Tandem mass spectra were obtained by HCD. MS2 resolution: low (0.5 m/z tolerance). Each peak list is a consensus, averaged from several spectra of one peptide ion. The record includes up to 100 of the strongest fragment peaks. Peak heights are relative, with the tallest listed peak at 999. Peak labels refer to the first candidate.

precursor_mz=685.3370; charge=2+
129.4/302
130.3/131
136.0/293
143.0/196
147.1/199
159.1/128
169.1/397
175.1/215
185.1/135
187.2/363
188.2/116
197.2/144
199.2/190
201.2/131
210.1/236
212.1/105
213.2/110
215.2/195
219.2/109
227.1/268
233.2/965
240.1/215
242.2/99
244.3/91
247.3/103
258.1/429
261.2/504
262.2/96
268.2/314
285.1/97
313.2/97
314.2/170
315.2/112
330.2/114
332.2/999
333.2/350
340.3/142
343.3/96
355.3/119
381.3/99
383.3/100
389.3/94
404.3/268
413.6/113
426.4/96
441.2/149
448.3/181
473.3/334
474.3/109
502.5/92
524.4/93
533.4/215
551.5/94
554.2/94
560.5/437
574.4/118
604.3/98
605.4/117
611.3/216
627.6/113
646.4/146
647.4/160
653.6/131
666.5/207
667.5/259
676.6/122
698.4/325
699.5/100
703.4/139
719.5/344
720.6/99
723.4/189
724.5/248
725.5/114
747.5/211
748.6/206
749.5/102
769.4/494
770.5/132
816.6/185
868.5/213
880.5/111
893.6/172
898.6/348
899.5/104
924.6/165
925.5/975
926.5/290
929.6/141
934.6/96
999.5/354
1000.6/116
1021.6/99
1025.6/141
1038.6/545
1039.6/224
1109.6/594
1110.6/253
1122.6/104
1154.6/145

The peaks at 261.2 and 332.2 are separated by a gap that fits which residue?
For a gap of 71.0, the match is alanine (A), with residue mass 71.0.

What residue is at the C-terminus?
Lysine, symbol K.

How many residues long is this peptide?
13 amino acid residues.

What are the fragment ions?
147.1 (y1), 448.3 (y4), 611.3 (y5), 698.4 (y6), 769.4 (y7), 868.5 (y8), 925.5 (y9), 1038.6 (y10), 1109.6 (y11), 261.2 (b2), 332.2 (b3), 502.5 (b5), 314.2 (b3-H2O), 233.2 (a2), 676.6 (precursor-H2O^2+), 699.5 (y6 iso1), 770.5 (y7 iso1), 926.5 (y9 iso1), 1039.6 (y10 iso1), 1110.6 (y11 iso1)

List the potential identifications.
1) M(ox)IALGVASYDGEK	confident, 99%